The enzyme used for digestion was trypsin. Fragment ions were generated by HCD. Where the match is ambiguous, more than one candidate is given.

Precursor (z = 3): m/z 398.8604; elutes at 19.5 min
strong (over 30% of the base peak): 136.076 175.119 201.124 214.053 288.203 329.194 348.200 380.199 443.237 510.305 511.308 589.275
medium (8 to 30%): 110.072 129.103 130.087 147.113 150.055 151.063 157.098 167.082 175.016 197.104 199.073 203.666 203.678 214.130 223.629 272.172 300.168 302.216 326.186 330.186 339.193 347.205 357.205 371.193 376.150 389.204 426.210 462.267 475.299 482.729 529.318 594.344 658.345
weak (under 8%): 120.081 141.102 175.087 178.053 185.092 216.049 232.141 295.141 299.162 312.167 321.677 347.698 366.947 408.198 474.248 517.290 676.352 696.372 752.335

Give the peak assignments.
175.119 y(1), 272.172 y(2), 329.194 y(3), 443.237 y(4), 214.130 b(2), 474.248 b(4), 589.275 b(5), 295.141 b(5) 2+, 752.335 b(6), 312.167 y(3)-NH3, 426.210 y(4)-NH3, 197.104 b(2)-NH3, 376.150 internal PYD, 136.076 immonium Y

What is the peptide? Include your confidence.
GRPYDYNGPR
How sure: very strong